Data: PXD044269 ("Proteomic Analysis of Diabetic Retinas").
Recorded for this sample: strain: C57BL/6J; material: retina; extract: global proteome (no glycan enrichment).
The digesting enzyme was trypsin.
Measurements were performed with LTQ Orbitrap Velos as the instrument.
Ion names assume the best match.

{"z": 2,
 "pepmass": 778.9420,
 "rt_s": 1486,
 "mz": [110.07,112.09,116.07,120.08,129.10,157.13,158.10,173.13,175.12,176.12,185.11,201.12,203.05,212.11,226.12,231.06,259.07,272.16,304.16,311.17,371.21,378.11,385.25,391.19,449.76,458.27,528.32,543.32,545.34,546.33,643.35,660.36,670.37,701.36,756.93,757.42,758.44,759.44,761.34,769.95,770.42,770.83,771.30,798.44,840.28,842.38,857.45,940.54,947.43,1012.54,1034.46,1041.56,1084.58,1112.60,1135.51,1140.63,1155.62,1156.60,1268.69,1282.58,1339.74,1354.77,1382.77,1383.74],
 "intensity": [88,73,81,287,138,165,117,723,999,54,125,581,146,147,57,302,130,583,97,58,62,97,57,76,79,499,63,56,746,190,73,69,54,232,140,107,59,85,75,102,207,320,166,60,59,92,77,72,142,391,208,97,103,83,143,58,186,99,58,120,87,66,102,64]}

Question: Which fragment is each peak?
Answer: 175.12 y1 +R, 304.16 y2 +E, 545.34 y4 +KI, 660.36 y5 +D, 759.44 y6 +V, 458.27 y7++ +R, 201.12 b2 +TV, 272.16 b3 +A, 385.25 b4 +I, 798.44 b8, 1012.54 b10 +VD, 1140.63 b11 +K, 1382.77 b13 +IE, 528.32 y4-NH3, 643.35 y5-NH3, 449.76 y7-NH3++, 1084.58 y9-NH3, 1155.62 y10-NH3, 1268.69 y11-NH3, 1339.74 y12-NH3, 670.37 y12-NH3++, 173.13 a2, 1354.77 a13, 770.42 prec-NH3++, 112.09 imm(R-NH3)

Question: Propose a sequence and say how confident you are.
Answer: TVAIAADRVDKIER
How sure: 99%

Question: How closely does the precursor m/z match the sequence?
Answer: Using the theoretical m/z of 778.9414, one obtains an error of +0.8 ppm.

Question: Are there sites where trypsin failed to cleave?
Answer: missed=2; after R8 and K11.

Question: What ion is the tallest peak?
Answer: For m/z 175.12, the assignment is y1: the last residue (R), charge 1+.

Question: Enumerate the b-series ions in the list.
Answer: b2, b3, b4, b8, b10, b11 and b13.